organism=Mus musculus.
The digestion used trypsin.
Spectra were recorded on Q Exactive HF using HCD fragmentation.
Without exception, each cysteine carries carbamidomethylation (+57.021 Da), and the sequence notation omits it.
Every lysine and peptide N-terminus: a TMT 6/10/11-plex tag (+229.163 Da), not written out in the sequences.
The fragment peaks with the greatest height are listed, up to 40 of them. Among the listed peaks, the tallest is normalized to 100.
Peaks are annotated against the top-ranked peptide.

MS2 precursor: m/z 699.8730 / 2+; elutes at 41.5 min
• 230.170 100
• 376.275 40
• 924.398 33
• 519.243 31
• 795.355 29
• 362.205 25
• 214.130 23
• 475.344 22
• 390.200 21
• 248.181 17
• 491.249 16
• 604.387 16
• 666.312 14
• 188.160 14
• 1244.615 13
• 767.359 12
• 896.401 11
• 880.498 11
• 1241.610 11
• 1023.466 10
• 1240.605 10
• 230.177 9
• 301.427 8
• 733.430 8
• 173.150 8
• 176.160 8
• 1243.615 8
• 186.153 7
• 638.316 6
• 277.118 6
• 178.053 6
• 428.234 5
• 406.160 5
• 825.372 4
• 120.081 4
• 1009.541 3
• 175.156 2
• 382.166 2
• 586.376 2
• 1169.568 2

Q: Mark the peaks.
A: 376.275 [y1+ +K], 475.344 [y2+ +V], 604.387 [y3+ +E], 733.430 [y4+ +E], 880.498 [y5+ +F], 1009.541 [y6+ +E], 390.200 [b1+ +C], 519.243 [b2+ +E], 666.312 [b3+ +F], 795.355 [b4+ +E], 924.398 [b5+ +E], 1023.466 [b6+ +V], 586.376 [y3-H2O+], 362.205 [a1+], 491.249 [a2+], 638.316 [a3+], 767.359 [a4+], 896.401 [a5+], 277.118 [int(EF)], 406.160 [int(EFE)], 120.081 [immonium F], 230.170 [tag ion]

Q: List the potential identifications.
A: CEFEEVK (0.99)

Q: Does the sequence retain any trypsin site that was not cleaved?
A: None were missed.